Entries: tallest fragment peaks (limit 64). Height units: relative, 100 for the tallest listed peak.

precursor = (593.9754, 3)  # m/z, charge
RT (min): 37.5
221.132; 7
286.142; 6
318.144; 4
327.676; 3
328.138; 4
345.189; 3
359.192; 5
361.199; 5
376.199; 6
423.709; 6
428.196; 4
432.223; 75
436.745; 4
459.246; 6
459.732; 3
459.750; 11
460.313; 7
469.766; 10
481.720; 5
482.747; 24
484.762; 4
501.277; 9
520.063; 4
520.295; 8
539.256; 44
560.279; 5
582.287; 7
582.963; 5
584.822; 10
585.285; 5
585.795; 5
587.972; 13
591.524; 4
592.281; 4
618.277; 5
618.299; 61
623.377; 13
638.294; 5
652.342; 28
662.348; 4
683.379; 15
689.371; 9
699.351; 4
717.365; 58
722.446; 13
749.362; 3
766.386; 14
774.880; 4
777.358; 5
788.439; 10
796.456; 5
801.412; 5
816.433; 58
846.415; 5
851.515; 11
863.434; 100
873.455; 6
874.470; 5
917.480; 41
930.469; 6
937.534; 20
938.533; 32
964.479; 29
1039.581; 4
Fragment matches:
  376.199 y(3) +NSR
  539.256 y(4) +Y
  652.342 y(5) +I
  766.386 y(6) +N
  863.434 y(7) +P
  432.223 y(7)^2
  964.479 y(8) +T
  482.747 y(8)^2
  361.199 b(3) +RGF
  618.299 b(5) +QE
  717.365 b(6) +V
  359.192 b(6)^2
  816.433 b(7) +V
  917.480 b(8) +T
  459.246 b(8)^2
  749.362 y(6)-17
  846.415 y(7)-17
  423.709 y(7)-17^2
  774.880 y(13)-18^2
  699.351 b(6)-18
  689.371 a(6)
  788.439 a(7)
  587.972 p-18^3
Match: RGFQEVVTPNIYNSR
Est. probability: 99%
Modified residues: none | Elemental formula: C78H122N24O24 | Theoretical neutral mass: 1778.9064 Da | Mass error: -1.1 ppm | Explained intensity: 68% | Protein: Threonine--tRNA ligase 1, cytoplasmic (TARS1, Q3ZBV8) | Residues: 367-381 | Protein's organism: Bos taurus | Observed mass: 1778.904 Da

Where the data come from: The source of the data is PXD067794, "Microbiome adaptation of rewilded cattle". Material from Bos taurus was analysed. Recorded for this sample: material: feces; setting: rewilded free-ranging herd, forest and coastal foraging; extract: microbial cell protein, in-gel tryptic digest. The protease used was trypsin. Acquisition instrument: timsTOF Pro.